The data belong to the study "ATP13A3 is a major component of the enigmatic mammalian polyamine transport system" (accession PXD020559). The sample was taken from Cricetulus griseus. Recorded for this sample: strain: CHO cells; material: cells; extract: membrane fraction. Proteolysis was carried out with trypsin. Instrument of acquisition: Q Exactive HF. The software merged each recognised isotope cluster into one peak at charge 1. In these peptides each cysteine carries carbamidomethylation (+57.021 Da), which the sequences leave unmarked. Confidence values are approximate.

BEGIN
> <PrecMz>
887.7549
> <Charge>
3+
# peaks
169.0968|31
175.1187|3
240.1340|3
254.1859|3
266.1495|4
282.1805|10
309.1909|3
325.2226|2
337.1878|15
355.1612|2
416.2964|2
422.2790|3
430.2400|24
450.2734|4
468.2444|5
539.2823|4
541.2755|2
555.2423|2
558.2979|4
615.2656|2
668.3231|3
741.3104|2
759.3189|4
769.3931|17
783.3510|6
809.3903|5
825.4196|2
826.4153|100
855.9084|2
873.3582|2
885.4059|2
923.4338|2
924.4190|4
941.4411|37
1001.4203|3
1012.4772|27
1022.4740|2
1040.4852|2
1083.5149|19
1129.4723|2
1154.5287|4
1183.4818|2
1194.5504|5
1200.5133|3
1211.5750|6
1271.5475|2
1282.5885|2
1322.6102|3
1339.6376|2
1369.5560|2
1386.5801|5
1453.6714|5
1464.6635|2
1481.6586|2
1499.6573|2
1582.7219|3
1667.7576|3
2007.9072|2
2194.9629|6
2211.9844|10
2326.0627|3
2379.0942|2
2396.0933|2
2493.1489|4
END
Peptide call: APAAQGARESGNQGGEGATPAPRM(+15.99)HAR [60%]
Neutral mass: 2660.243 Da
Assignments: b2 = 169.0968, y1 = 175.1187, b3 = 240.1340, y21^2 = 1083.5149, y24^2 = 1211.5750, a16 = 1453.6714, b16-NH3 = 1464.6635, b16 = 1481.6586, y25 = 2493.1489